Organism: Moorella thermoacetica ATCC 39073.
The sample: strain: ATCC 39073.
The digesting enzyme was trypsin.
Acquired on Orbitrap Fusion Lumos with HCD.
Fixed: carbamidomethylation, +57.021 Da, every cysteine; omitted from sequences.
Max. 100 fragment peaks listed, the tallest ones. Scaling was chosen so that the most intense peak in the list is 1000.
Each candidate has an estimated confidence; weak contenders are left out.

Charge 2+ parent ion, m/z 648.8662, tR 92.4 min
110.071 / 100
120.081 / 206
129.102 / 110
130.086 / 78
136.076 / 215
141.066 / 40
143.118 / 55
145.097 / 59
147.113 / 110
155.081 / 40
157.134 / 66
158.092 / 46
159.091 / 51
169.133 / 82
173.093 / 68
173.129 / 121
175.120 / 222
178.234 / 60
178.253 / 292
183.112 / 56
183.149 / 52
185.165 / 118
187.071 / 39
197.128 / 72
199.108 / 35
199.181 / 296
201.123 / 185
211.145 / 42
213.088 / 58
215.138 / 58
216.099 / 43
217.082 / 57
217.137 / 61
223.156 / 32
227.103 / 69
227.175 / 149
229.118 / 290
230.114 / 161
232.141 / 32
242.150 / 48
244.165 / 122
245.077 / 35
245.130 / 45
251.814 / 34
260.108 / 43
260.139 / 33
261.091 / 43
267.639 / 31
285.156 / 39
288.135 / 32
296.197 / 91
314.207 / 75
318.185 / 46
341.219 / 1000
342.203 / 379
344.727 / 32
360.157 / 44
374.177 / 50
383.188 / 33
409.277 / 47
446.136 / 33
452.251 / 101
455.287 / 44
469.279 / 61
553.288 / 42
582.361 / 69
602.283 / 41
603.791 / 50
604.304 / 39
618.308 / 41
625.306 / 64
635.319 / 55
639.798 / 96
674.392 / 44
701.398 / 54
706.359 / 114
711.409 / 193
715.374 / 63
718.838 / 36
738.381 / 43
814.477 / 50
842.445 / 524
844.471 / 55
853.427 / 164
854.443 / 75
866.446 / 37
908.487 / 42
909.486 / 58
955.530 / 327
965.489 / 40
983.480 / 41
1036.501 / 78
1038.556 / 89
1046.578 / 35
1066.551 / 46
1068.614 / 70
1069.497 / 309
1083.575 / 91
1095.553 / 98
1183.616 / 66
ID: LDLLMEIQPPK (confidence 0.99)
Mods: none
Source protein: Zinc-finger protein (Moth_1192, Q2RJ83)
Taxon: Moorella thermoacetica
Neutral mass: 1295.718 Da
Order not fixed by the main ion series: L1-D2
Identified fragments:
341.219  y3
842.445  y7
342.203  b3
955.530  y8
229.118  b2
711.409  y6
201.123  a2
244.165  y2
147.113  y1
129.102  y1-H2O
452.251  y4-NH3
130.086  y1-NH3
314.207  a3
1068.614  y9
582.361  y5
715.374  b6
469.279  y4
374.177  int LME
455.287  b4